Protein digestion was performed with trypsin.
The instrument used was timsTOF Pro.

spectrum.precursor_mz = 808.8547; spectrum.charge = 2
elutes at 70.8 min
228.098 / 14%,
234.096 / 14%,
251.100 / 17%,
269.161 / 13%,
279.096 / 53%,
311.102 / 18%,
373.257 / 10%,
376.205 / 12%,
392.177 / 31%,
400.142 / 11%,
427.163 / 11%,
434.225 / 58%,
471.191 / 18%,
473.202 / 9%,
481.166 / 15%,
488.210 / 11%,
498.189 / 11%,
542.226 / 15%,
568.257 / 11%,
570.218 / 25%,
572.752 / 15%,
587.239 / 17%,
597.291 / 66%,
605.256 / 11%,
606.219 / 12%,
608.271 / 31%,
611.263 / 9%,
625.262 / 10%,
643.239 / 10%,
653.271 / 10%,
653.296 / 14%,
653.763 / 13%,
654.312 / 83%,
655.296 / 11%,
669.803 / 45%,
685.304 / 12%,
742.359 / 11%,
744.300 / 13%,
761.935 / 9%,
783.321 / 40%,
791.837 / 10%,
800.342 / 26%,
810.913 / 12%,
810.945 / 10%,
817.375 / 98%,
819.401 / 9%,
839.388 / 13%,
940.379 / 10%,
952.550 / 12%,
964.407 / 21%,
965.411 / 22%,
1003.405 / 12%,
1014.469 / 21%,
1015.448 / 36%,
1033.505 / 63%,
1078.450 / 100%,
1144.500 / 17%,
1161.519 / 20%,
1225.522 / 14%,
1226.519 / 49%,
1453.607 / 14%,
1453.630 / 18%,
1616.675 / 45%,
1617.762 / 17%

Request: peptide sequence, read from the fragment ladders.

Neutral precursor mass: 1615.695 Da, from m/z 808.8547 at charge 2+.

y-ion ladder, read starting at the C-terminus, from H2O plus a proton (19.018):
y 434.225: +415.207 = a gap, left open
y 597.291: +163.066 = Y
y 654.312: +57.021 = G
y 817.375: +163.063 = Y
y 964.407: +147.032 = M(+15.99)
y 1078.450: +114.043 = N
y 1225.522: +147.072 = F
y 1453.630: +228.108 = a gap consistent with D + L/I, or E + V, or M + P
From the end of the y ladder to the whole peptide (MH+): 163.07 = Y

b ladder, starting at 1.007 for a proton, read from the N-terminus:
b2 279.096: +278.089 = a gap consistent with D + Y, or M + M(+15.99)
b3 392.177: +113.081 = L/I
b5 653.296: +261.119 = a gap consistent with F + N
b6 800.342: +147.046 = M(+15.99)

Across the two ladders, b 279.096 to the complement of y 1453.630: 115.02 = D

Partial sequence: YDLFNM(ox)YGY<415.207>. Any L could be I.

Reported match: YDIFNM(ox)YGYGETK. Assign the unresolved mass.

- GETK: calculated 415.207, observed 415.207
Calculated mass 1615.686 Da; observed 1615.695 Da.

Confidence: firm
What each peak is: 434.225: y4, 597.291: y5, 654.312: y6, 817.375: y7, 964.407: y8, 1078.450: y9, 1225.522: y10, 669.803: y11(2+), 1453.630: y12, 279.096: b2, 392.177: b3, 653.296: b5, 800.342: b6, 1161.519: y10-CH4SO, 1003.405: b8-NH3, 251.100: a2, 965.411: y8 13C